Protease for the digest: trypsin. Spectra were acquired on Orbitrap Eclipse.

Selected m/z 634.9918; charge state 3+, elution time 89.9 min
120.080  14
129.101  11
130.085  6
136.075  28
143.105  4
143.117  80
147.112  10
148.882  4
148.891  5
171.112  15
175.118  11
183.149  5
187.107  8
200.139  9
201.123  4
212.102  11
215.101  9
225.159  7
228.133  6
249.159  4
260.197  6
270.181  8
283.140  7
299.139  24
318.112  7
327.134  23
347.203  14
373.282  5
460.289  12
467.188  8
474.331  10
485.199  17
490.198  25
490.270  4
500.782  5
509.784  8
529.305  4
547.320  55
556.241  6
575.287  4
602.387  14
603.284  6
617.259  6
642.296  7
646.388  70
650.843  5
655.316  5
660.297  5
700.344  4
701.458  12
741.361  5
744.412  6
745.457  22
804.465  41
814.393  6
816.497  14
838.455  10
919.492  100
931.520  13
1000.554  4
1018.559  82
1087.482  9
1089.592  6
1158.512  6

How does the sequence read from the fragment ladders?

In neutral form, the 3+ precursor at m/z 634.9918 has a mass of 1901.954 Da.

y ions read from the C-terminal end; the starting point is water plus a proton (19.018):
y1 175.118: +156.100 = R
y3 347.203: +172.085 = a mass that would fit A + T
y4 460.289: +113.086 = L/I
y5 547.320: +87.031 = S
y6 646.388: +99.068 = V
y7 745.457: +99.069 = V
y8 816.497: +71.040 = A
y9 931.520: +115.023 = D
y10 1018.559: +87.039 = S
y11 1089.592: +71.033 = A
Step from the final y ion to the whole peptide (MH+): 813.37 = a gap that this step does not resolve

b ladder, read from the N-terminal end, beginning with a proton (1.007):
b2 327.134: +326.127 = maybe Y + Y
b3 490.198: +163.064 = Y
b4 603.284: +113.086 = L/I
b5 700.344: +97.060 = P
b(n) 1087.482: +387.138 = a gap that this step does not resolve
b(n) 1158.512: +71.030 = A

b 700.344 plus y 1089.592 differs from the neutral mass plus two protons by 114.03 = N

Reading, N- to C-terminus: [326.127 Da]YLPNASDAVVSL[172.085 Da]R (unresolved stretches are given as masses). Leu and Ile weigh the same, so both are written L.

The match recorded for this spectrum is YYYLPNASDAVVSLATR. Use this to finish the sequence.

326.127 Da is YY, whose residues add up to 326.127.
172.085 Da is AT, whose residues add up to 172.085.
Total: 1901.952 Da calculated, 1901.954 Da from the precursor.

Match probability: 99%
Fragment assignments: immonium Y = 136.075 | AV-CO internal = 143.117 | AV internal = 171.112 | y1 = 175.118 | VS internal = 187.107 | SL internal = 201.123 | PN internal = 212.102 | AVV internal = 270.181 | PNA internal = 283.140 | a2 = 299.139 | b2 = 327.134 | y3 = 347.203 | y4 = 460.289 | PNASD internal = 485.199 | b3 = 490.198 | y10-H2O++ = 500.782 | y10++ = 509.784 | y5-H2O = 529.305 | y5 = 547.320 | PNASDA internal = 556.241 | a4 = 575.287 | b4 = 603.284 | y6 = 646.388 | y13++ = 650.843 | b5 = 700.344 | y7 = 745.457 | y8 = 816.497 | y9 = 931.520 | y10-H2O = 1000.554 | y10 = 1018.559 | b9 = 1087.482 | y11 = 1089.592 | b10 = 1158.512